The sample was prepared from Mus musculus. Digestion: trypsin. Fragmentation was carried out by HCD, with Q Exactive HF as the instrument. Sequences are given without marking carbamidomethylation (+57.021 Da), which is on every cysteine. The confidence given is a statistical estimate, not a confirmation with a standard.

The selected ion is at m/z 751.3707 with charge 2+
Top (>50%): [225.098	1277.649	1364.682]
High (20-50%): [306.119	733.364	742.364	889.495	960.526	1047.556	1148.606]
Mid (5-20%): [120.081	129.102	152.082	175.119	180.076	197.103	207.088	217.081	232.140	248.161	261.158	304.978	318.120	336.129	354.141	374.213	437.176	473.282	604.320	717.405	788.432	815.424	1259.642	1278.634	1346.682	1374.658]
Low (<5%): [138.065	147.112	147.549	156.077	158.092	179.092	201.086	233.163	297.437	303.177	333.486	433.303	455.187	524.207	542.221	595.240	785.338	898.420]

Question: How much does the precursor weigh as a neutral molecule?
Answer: 1500.727 Da, where the mass equals 2 times (m/z − 1.00728).

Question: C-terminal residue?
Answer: It is arginine (R).

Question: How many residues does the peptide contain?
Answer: 15 residues.

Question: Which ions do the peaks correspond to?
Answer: 175.119 (y1), 232.140 (y2), 303.177 (y3), 374.213 (y4), 473.282 (y5), 604.320 (y6), 717.405 (y7), 788.432 (y8), 889.495 (y9), 960.526 (y10), 1047.556 (y11), 1148.606 (y12), 1277.649 (y13), 1364.682 (y14), 225.098 (b2), 354.141 (b3), 455.187 (b4), 542.221 (b5), 785.338 (b8), 898.420 (b9), 158.092 (y1-NH3), 1259.642 (y13-H2O), 1346.682 (y14-H2O), 207.088 (b2-H2O), 336.129 (b3-H2O), 437.176 (b4-H2O), 524.207 (b5-H2O), 595.240 (b6-H2O), 197.103 (a2), 742.364 (prec-H2O 2+), 217.081 (int. SE)

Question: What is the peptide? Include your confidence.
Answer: HSETSATALMVAAGR
Reliability: 99%
Other candidates: none

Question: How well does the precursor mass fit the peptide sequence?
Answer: That is an error of -5.7 ppm, since the calculated m/z is 751.3750.

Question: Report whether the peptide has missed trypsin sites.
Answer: It has none.

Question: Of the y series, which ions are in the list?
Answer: y1, y2, y3, y4, y5, y6, y7, y8, y9, y10, y11, y12, y13 and y14.